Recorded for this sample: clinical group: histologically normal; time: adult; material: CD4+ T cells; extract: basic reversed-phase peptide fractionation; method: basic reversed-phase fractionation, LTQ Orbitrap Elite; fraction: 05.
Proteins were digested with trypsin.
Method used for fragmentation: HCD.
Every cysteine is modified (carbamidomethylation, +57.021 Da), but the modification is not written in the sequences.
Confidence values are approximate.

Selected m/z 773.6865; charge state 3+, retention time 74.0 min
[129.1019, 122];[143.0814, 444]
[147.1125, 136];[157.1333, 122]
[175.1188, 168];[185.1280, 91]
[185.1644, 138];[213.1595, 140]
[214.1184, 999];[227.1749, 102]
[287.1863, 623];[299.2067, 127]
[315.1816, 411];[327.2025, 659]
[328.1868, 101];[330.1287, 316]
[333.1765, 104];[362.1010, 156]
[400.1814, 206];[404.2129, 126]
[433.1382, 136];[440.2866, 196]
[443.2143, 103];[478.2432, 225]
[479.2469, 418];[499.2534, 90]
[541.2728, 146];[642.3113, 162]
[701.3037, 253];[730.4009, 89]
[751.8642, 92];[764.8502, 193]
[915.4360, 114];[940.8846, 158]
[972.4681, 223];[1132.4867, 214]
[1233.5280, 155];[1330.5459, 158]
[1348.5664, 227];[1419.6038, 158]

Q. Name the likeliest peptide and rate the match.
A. [Carbamyl]-VAILVDDMADTCGTICHAADK - near certain

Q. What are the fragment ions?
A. y(1)-H2O+ at 129.10; b(1)+ at 143.08; y(1)+ at 147.11; internal AI-CO at 157.13; internal AI at 185.13; internal LV-CO at 185.16; internal LV at 213.16; b(2)+ at 214.12; internal IL at 227.17; a(3)+ at 299.21; b(3)+ at 327.20; internal LVD at 328.19; internal VDD at 330.13; y(3)+ at 333.18; internal DDM at 362.10; y(4)+ at 404.21; internal DDMA at 433.14; b(4)+ at 440.29; internal LVDD at 443.21; y(5)+ at 541.27; y(6)+ at 701.30; y(8)+ at 915.44; y(10)+ at 1132.49; y(11)+ at 1233.53; y(12)-H2O+ at 1330.55; y(12)+ at 1348.57; y(13)+ at 1419.60